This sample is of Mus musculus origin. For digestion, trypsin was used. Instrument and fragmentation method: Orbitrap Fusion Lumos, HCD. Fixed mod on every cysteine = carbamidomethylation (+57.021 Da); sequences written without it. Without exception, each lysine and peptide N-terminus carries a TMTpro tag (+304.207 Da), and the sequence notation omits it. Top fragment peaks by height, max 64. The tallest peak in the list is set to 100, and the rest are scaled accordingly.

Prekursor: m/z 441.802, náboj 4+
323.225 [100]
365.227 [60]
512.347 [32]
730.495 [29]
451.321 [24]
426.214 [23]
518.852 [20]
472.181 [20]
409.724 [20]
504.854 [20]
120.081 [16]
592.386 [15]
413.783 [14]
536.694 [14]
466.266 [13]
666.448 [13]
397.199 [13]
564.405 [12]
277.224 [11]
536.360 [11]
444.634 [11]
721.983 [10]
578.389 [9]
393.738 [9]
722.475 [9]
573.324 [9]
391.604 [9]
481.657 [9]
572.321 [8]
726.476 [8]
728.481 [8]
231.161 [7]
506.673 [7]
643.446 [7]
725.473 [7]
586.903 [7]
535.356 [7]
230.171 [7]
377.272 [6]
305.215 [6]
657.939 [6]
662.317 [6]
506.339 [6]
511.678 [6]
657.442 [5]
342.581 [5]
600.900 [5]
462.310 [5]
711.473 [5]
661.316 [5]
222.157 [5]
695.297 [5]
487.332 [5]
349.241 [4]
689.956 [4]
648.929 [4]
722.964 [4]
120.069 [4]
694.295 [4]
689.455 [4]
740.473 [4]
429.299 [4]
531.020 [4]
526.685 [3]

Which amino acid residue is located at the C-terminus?
Lysine, K.

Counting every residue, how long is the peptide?
Residue count: 9.

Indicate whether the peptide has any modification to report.
No reportable modification.

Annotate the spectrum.
immonium F 120.081
b(1)++ 231.161
intact tag 305.215
b(4)-NH3++ 413.783
y(1) 451.321
b(5)-NH3++ 462.310
b(6)-NH3++ 518.852
y(2) 564.405
b(7)-NH3++ 592.386
b(7)++ 600.900
b(8)-NH3++ 648.929
b(8)++ 657.442
b(8)++ isotope 657.939
y(3) 711.473

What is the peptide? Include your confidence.
RIIRPIFLK, 0.95

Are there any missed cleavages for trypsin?
1, after R1.

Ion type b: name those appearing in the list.
b1, b7 and b8.

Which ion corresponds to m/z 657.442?
The peak at m/z 657.442 belongs to b(8)++, i.e. the first 8 residues (RIIRPIFL), charge 2+.

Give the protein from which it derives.
Receptor expression-enhancing protein (Reep5, G3X8R0), residues 139 to 147.